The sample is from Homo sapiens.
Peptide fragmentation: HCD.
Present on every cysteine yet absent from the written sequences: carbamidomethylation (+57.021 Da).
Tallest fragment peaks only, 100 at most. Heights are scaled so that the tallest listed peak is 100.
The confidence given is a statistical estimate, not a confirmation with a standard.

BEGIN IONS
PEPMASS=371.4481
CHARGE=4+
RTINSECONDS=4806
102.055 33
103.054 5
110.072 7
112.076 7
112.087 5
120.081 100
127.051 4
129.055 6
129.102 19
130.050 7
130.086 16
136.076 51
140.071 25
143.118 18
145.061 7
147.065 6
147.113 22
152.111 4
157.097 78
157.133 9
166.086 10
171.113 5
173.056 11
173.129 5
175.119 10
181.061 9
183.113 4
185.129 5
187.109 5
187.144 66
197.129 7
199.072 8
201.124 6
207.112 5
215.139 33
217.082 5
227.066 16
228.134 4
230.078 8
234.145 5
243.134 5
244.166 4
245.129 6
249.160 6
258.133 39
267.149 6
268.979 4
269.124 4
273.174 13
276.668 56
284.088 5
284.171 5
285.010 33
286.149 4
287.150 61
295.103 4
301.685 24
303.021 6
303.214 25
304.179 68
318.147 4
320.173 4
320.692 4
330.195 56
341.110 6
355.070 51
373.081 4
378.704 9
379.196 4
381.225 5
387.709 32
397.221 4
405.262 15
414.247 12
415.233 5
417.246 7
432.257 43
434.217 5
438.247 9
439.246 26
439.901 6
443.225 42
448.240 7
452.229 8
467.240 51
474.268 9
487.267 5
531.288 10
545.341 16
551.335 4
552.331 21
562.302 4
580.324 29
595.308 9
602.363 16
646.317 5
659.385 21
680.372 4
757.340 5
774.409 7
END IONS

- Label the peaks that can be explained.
  147.113 [y1 +K]; 303.214 [y2 +R]; 152.111 [y2++]; 432.257 [y3 +E]; 545.341 [y4 +L]; 273.174 [y4++]; 602.363 [y5 +G]; 301.685 [y5++]; 659.385 [y6 +G]; 330.195 [y6++]; 774.409 [y7 +D]; 387.709 [y7++]; 452.229 [y8++ +E]; 304.179 [b2 +FR]; 467.240 [b3 +Y]; 580.324 [b4 +L]; 129.102 [y1-H2O]; 130.086 [y1-NH3]; 414.247 [y3-H2O]; 415.233 [y3-NH3]; 378.704 [y7-H2O++]; 379.196 [y7-NH3++]; 443.225 [y8-H2O++]; 287.150 [b2-NH3]; 439.246 [a3]; 552.331 [a4]; 143.118 [internal-GL-CO]; 145.061 [internal-DG-CO]; 171.113 [internal-GL]; 173.056 [internal-DG]; 215.139 [internal-LE-CO]; 228.134 [internal-GGL]; 230.078 [internal-DGG]; 243.134 [internal-LE]; 286.149 [internal-ER]; 320.173 [internal-RY]; 562.302 [internal-RYLE]; 102.055 [E immonium]; 112.087 [R-NH3 immonium]; 120.081 [F immonium]; 136.076 [Y immonium]

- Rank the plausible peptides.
  * FRYLEDGGLERK: 99%

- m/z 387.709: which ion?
  The peak at m/z 387.709 is the ion y7++, which here means the last 7 residues (DGGLERK), charge 2+.